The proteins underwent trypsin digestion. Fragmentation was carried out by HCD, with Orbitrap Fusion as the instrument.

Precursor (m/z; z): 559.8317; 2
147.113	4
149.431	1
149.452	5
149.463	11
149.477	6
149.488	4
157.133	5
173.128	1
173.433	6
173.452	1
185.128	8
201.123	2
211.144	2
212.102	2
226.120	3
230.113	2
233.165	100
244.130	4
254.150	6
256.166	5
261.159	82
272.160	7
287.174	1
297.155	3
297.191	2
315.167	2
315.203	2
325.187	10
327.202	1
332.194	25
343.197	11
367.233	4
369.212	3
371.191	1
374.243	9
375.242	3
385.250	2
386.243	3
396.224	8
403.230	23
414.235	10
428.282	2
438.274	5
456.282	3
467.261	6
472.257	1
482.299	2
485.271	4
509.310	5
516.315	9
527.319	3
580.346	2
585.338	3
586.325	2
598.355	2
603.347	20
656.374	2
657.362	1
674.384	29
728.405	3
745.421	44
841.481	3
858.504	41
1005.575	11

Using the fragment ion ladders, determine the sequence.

Since the precursor at m/z 559.8317 has charge 2+, its neutral mass is 1117.649 Da.

From the C-terminus, the y series, with water plus one proton (19.018) as its origin:
y1 147.113: +128.095 = K
y3 332.194: +185.081 = a gap (could be A + N, or G + Q, in either order)
y4 403.230: +71.036 = A
y(n) 674.384: +271.154 = a gap, not read here
y(n) 745.421: +71.037 = A
y(n) 1005.575: +260.154 = a gap (could be F + L/I, in either order)
Remaining mass between the last y ion and MH+: 113.08 = L/I

b ladder, starting at 1.007 for a proton, read from the N-terminus:
b2 261.159: +260.152 = a gap (could be F + L/I, in either order)
b3 374.243: +113.084 = L/I
b5 516.315: +142.072 = tentatively A + A
b6 603.347: +87.032 = S
b(n) 858.504: +255.157 = a gap (could be R + V, in either order)
Step from the final b ion to the whole peptide (MH+ - H2O): 242.14 = a gap (could be E + L/I, or K + N, in either order)

Given the precursor mass, the b ion at 261.159 and the y ion at 1005.575 break bonds that are 147.07 apart: F
Given the precursor mass, the b ion at 516.315 and the y ion at 674.384 break bonds that are 71.04 apart: A
Given the precursor mass, the b ion at 603.347 and the y ion at 403.230 break bonds that are 113.09 apart: L/I
Given the precursor mass, the b ion at 858.504 and the y ion at 332.194 break bonds that are 71.03 apart: A
Given the precursor mass, the b ion at 858.504 and the y ion at 147.113 break bonds that are 114.05 apart: N

It matches IFLAASLAANK, which is 1117.650 Da by calculation. The ladders do not distinguish L from I.

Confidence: 99%
Identified fragments:
147.113  y1
157.133  LA-CO internal
173.128  SL-CO internal
185.128  LA internal
201.123  SL internal
212.102  AAS-H2O internal
230.113  AAS internal
233.165  a2
244.130  y2-NH3
254.150  ASL-H2O internal
256.166  LAA internal
261.159  b2
272.160  ASL internal
315.167  y3-NH3
332.194  y3
343.197  LAAS internal
374.243  b3
403.230  y4
516.315  b5
585.338  b6-H2O
586.325  y6-NH3
603.347  b6
656.374  y7-H2O
657.362  y7-NH3
674.384  y7
745.421  y8
841.481  y9-NH3
858.504  b9
1005.575  y10